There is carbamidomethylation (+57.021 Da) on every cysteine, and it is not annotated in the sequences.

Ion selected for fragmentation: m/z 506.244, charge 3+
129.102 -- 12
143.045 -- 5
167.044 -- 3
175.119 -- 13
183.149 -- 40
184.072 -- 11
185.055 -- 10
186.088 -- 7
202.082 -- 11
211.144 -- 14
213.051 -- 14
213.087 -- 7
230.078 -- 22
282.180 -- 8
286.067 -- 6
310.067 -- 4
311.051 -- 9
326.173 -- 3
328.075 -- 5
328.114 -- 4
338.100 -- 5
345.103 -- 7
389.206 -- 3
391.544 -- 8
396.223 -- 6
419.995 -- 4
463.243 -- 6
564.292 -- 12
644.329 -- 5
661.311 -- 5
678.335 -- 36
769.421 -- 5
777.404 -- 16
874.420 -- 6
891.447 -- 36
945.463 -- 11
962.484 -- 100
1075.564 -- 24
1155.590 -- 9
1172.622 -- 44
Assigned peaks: 175.119 = y1 | 183.149 = internal-PI-CO | 186.088 = internal-AN | 202.082 = a2 | 211.144 = internal-PI | 213.051 = b2-NH3 | 213.087 = internal-DP | 230.078 = b2 | 282.180 = internal-PIA | 326.173 = internal-DPI | 328.075 = b3-NH3 | 328.114 = internal-DDP | 345.103 = b3 | 389.206 = y6(2+) | 391.544 = y10(3+) | 396.223 = internal-PIAN | 463.243 = y3 | 564.292 = y4 | 644.329 = y11(2+) | 661.311 = y5-NH3 | 678.335 = y5 | 777.404 = y6 | 874.420 = y7-NH3 | 891.447 = y7 | 945.463 = y8-NH3 | 962.484 = y8 | 1075.564 = y9 | 1155.590 = y10-NH3 | 1172.622 = y10
Rank 1: NDDPIANVNTCKR (prob. 99%)
Mods: only the fixed ones
Chemical formula: C60H101N21O23S
Monoisotopic mass: 1515.7100 Da
Explained intensity: 87%
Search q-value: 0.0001
Protein's organism: Verticillium dahliae
Order not fixed by the main ion series: N1-D2, C11-K12

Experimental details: The biological material was derived from Verticillium dahliae JR2. Experimental condition: strain: JR2; material: mycelium; medium: potato dextrose medium; time: 72 h growth; extract: GFP-Trap affinity pull-down. Proteins were cut into peptides with trypsin. Instrument | Q Exactive HF. Where isotope peaks gave a fragment's charge, it was converted to its singly charged m/z.